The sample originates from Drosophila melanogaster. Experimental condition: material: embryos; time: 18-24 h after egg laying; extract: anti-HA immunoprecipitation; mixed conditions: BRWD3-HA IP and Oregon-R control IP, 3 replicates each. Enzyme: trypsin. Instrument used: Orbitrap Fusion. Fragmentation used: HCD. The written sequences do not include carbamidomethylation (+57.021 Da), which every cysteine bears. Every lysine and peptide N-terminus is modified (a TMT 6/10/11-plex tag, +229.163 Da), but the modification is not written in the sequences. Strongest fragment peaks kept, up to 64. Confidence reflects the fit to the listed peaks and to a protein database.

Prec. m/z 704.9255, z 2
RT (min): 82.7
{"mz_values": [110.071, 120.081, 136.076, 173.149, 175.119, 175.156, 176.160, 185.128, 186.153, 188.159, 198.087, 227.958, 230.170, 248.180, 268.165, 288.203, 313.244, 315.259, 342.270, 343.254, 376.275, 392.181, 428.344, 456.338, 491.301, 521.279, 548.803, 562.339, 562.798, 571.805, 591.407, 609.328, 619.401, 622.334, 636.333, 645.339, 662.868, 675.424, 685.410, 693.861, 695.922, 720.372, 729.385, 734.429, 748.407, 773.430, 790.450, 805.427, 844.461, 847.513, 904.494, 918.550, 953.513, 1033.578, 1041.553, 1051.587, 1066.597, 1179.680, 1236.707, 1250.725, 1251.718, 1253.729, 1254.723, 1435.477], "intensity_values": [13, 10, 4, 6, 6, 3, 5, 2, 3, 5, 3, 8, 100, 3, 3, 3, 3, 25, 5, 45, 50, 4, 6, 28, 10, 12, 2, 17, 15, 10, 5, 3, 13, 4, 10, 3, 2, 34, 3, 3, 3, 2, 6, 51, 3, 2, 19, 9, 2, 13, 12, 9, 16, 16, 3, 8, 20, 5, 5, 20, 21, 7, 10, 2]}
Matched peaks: 376.275 y1 +K, 491.301 y2 +D, 562.339 y3 +A, 675.424 y4 +L, 790.450 y5 +D, 953.513 y6 +Y, 1066.597 y7 +L, 343.254 b1 +L, 456.338 b2 +L, 619.401 b3 +Y, 734.429 b4 +D, 847.513 b5 +L, 918.550 b6 +A, 1033.578 b7 +D, 773.430 y5-NH3, 315.259 a1, 428.344 a2, 591.407 a3, 695.922 precursor-H2O 2+, 185.128 internal LA, 392.181 internal LYD, 136.076 Y immonium, 230.170 cleaved tag
Top candidate: LLYDLADK (high)
Modifications: only the fixed ones | Error: -1.0 ppm | Cleavages seen: 7 of 7 | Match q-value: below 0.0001 | Protein: LD07532p (wal, Q7KLW5) | Organism: Drosophila melanogaster | Measured neutral mass: 1407.836 Da | Order not fixed by the main ion series: none